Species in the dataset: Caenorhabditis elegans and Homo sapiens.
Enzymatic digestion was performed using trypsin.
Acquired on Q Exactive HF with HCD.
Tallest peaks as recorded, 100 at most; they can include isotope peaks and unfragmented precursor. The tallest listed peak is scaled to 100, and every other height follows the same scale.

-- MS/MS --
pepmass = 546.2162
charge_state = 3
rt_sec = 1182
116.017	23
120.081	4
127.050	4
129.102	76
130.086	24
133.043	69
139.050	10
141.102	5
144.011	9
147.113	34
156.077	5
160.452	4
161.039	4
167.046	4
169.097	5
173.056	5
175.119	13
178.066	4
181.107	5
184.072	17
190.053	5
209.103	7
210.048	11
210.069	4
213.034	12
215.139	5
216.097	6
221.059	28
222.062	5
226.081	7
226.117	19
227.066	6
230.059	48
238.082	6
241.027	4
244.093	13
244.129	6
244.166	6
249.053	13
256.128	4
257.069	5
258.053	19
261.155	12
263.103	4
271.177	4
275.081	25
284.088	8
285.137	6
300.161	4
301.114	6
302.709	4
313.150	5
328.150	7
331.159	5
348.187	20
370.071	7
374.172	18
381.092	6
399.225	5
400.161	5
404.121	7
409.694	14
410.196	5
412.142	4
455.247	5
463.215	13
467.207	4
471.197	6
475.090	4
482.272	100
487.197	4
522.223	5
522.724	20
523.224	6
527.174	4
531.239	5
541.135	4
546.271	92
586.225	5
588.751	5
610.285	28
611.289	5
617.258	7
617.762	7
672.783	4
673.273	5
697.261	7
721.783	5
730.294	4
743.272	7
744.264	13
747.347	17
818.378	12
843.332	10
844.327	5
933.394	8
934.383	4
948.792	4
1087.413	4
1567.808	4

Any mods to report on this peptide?
Yep: carbamidomethylation on C1.

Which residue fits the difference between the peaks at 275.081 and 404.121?
Subtraction gives 129.040, which matches the residue mass of glutamate (E) (129.043).

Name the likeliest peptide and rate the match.
C[+57.0215]NEGDQDAHFDSNK
Reliability: very high
Alternative assignments: none

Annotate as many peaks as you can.
147.113: y1
261.155: y2
348.187: y3
463.215: y4
610.285: y5
747.347: y6
374.172: y6^2+
818.378: y7
409.694: y7^2+
933.394: y8
467.207: y8^2+
531.239: y9^2+
588.751: y10^2+
617.258: y11^2+
275.081: b2
404.121: b3
129.102: y1-18
130.086: y1-17
244.129: y2-17
331.159: y3-17
522.223: y9-18^2+
522.724: y9-17^2+
672.783: y12-18^2+
673.273: y12-17^2+
730.294: y13-17^2+
257.069: b2-18
258.053: b2-17
133.043: a1
301.114: NEG internal
400.161: HFD internal
471.197: DAHF internal
487.197: HFDS internal
120.081: imm. F
410.196: y7^2+ isotope
523.224: y9-17^2+ isotope
611.289: y5 isotope
617.762: y11^2+ isotope